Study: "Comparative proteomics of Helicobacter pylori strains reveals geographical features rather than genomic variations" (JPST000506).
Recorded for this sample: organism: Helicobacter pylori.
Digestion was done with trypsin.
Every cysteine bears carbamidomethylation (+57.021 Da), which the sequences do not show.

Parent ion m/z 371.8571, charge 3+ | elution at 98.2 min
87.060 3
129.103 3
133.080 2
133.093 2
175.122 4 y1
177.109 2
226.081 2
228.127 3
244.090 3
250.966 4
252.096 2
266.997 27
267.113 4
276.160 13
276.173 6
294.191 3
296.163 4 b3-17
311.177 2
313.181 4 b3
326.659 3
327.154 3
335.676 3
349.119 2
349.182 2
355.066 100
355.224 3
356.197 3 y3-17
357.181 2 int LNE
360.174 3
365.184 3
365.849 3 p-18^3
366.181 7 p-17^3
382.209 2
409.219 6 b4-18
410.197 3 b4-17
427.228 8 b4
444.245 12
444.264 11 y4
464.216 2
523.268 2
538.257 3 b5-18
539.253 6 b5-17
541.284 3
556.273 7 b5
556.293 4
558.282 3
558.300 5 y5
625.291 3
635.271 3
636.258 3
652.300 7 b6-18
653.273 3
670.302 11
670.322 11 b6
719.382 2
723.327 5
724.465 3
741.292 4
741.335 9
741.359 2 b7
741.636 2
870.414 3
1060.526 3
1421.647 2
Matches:
1) QALNENAPTR (confidence 99%)
Modified residues: none | Molecular formula: C45H76N16O17 | Calculated mass: 1112.5574 Da | Error: -7.1 ppm | Observed mass: 1112.549 Da | Order not shown by the fragments: Q1-L3, P8-T9